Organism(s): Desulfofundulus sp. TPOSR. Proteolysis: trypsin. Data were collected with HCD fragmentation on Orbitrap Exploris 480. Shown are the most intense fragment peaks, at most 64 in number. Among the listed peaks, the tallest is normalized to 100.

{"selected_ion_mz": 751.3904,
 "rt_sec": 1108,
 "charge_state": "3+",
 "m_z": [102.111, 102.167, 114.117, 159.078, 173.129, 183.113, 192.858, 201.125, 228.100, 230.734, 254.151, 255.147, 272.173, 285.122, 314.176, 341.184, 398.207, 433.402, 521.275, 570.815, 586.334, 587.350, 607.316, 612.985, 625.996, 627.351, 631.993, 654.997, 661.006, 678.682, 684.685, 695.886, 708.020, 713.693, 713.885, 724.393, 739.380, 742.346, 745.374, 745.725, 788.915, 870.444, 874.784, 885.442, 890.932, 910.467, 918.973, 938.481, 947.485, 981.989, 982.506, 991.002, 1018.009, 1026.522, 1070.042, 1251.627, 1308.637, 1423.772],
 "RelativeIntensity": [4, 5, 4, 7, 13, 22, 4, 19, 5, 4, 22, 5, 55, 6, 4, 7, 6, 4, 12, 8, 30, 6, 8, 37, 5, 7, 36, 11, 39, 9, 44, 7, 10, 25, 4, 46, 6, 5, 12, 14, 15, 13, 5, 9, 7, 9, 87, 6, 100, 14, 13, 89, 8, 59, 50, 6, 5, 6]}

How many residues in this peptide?
Its length is 21 residues.

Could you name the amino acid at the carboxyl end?
That is arginine (R).

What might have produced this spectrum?
LSASGPYEGHLVRPSDGKEPR
Confidence in the match: 0.99

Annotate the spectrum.
272.173 → y2
586.334 → y5
885.442 → y8
521.275 → y9²⁺
570.815 → y10²⁺
627.351 → y11²⁺
695.886 → y12²⁺
724.393 → y13²⁺
788.915 → y14²⁺
870.444 → y15²⁺
918.973 → y16²⁺
947.485 → y17²⁺
661.006 → y18³⁺
1026.522 → y19²⁺
684.685 → y19³⁺
1070.042 → y20²⁺
713.693 → y20³⁺
201.125 → b2
991.002 → b19²⁺
255.147 → y2-NH3
910.467 → y16-NH3²⁺
938.481 → y17-H2O²⁺
1018.009 → y19-NH3²⁺
183.113 → b2-H2O
254.151 → b3-H2O
341.184 → b4-H2O
398.207 → b5-H2O
981.989 → b19-H2O²⁺
173.129 → a2
745.374 → p-H2O³⁺
745.725 → p-NH3³⁺
159.078 → int(SA)